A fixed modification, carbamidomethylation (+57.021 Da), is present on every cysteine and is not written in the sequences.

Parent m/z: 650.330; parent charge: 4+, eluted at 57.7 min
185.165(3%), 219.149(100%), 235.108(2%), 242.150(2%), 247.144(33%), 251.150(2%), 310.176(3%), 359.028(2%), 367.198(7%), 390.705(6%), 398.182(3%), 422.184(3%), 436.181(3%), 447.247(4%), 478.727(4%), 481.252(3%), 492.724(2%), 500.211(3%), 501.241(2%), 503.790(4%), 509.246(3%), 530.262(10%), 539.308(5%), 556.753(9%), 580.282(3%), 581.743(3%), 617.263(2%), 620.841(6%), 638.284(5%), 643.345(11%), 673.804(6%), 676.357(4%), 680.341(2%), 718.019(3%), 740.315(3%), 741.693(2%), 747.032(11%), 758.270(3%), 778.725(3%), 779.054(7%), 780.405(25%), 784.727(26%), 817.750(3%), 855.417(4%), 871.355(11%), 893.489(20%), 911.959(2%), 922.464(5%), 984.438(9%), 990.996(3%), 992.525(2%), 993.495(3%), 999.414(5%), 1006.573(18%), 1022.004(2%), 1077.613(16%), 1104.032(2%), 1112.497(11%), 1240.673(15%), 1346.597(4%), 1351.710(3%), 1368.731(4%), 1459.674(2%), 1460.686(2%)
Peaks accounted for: 310.18 [y2], 367.20 [y3], 530.26 [y4], 643.35 [y5], 780.41 [y6], 390.71 [y6^2], 893.49 [y7], 447.25 [y7^2], 1006.57 [y8], 503.79 [y8^2], 1077.61 [y9], 539.31 [y9^2], 1240.67 [y10], 620.84 [y10^2], 1368.73 [y11], 922.46 [y15^2], 991.00 [y16^2], 718.02 [y18^3], 747.03 [y19^3], 784.73 [y20^3], 817.75 [y21^3], 247.14 [b2], 1351.71 [y11-NH3], 676.36 [y11-NH3^2], 219.15 [a2], 235.11 [internal YA], 242.15 [internal LQ], 251.15 [internal LH]
Peptide call: FVLSNGHACMLQYALLHLYGYK, probability 0.99
Chemical formula: C121H180N30O30S2; Monoisotopic mass: 2597.2923 Da; Share of listed intensity explained: 72%; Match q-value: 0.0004; Measured neutral mass: 2597.291 Da

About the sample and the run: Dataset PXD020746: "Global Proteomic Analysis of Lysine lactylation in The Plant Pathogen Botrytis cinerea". The sample: organism: Botrytis cinerea; strain: B05.10; material: mycelium; genotype: wild type; medium: YEPD; extract: anti-lactyllysine enriched tryptic peptides. Protease for the digest: trypsin. These are HCD spectra acquired on Q Exactive HF.